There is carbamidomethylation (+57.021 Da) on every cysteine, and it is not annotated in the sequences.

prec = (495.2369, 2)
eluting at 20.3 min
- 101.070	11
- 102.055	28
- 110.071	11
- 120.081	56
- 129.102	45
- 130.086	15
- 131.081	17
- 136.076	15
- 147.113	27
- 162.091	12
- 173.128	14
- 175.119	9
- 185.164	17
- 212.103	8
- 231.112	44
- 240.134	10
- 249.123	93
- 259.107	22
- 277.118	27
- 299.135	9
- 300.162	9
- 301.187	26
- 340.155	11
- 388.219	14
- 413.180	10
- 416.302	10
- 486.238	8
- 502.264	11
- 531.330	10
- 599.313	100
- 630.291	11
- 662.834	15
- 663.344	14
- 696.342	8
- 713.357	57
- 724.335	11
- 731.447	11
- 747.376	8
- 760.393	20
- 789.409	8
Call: (ac)-SFNPNSPGK
How sure: 0.99
Modifications: acetylation on the N-terminus
Elemental formula: C43H64N12O15
Precursor error: -2.2 ppm
From protein: Serum paraoxonase/arylesterase 1 (PON1, P27169)
Organism: Homo sapiens
Residues whose order the peaks leave open: S1-F2, P7-G8
Peaks accounted for: a1 102.055 | imm. F 120.081 | y1-H2O 129.102 | y1-NH3 130.086 | y1 147.113 | int(NP) 212.103 | a2 249.123 | b2-H2O 259.107 | b2 277.118 | int(PNS) 299.135 | y6^2 300.162 | y3 301.187 | y4 388.219 | int(NPNS) 413.180 | y5 502.264 | y6 599.313 | y7 713.357

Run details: Taxonomy: Homo sapiens. The digest was prepared with trypsin. Ion dissociation was performed by HCD.